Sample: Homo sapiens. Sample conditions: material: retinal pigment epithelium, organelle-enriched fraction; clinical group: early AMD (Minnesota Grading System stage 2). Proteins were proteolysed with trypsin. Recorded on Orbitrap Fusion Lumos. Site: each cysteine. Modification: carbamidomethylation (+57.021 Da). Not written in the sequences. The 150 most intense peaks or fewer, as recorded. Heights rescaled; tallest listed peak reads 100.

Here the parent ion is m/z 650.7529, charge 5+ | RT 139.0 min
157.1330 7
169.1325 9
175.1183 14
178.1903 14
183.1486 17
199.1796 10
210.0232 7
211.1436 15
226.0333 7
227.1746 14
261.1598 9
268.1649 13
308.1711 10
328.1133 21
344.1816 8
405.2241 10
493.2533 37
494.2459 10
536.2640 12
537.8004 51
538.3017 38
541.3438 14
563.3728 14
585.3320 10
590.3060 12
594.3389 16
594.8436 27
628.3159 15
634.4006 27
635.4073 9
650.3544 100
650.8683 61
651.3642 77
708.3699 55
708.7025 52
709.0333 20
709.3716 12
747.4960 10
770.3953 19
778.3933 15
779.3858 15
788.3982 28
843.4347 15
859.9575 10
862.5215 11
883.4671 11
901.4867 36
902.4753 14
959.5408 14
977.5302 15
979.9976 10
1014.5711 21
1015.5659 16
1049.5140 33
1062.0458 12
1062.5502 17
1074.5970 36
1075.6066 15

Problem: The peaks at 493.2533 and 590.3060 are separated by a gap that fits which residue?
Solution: With a residue mass of 97.0528, proline (P) matches the gap of 97.0527.

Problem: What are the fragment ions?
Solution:
m/z 563.3728: y4+
m/z 634.4006: y5+ +A
m/z 747.4960: y6+ +L
m/z 862.5215: y7+ +D
m/z 977.5302: y8+ +D
m/z 1074.5970: y9+ +P
m/z 537.8004: y9++
m/z 859.9575: y15++
m/z 1062.0458: y19++
m/z 708.3699: y19+++
m/z 308.1711: b3+ +AVH
m/z 493.2533: b5+ +AN
m/z 590.3060: b6+ +P
m/z 344.1816: b7++ +P
m/z 788.3982: b8+ +T
m/z 901.4867: b9+ +L
m/z 1014.5711: b10+ +L
m/z 959.5408: y8-H2O+
m/z 770.3953: b8-H2O+
m/z 883.4671: b9-H2O+
m/z 183.1486: int LP-CO
m/z 199.1796: int LL-CO
m/z 211.1436: int LP
m/z 227.1746: int LL
m/z 261.1598: int FL
m/z 268.1649: int PVA
m/z 328.1133: int DPD
m/z 405.2241: int PVAH
m/z 536.2640: int PVAHM
m/z 538.3017: y9++ iso1
m/z 635.4073: y5+ iso1
m/z 708.7025: y19+++ iso1
m/z 709.0333: y19+++ iso2
m/z 709.3716: y19+++ iso3
m/z 1015.5659: b10+ iso1
m/z 1062.5502: y19++ iso1
m/z 1075.6066: y9+ iso1

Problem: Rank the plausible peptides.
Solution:
1) AVHANPPTLLLPVAHMLEVGDPDDLAFLRK	99%

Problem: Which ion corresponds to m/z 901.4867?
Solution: The ion observed at m/z 901.4867 is b9+. It represents the first 9 residues (AVHANPPTL), charge 1+.

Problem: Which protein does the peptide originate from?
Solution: Mannosyl-oligosaccharide glucosidase (MOGS, Q13724), residues 507 to 536.

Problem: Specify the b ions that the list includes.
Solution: b3, b5, b6, b7, b8, b9 and b10.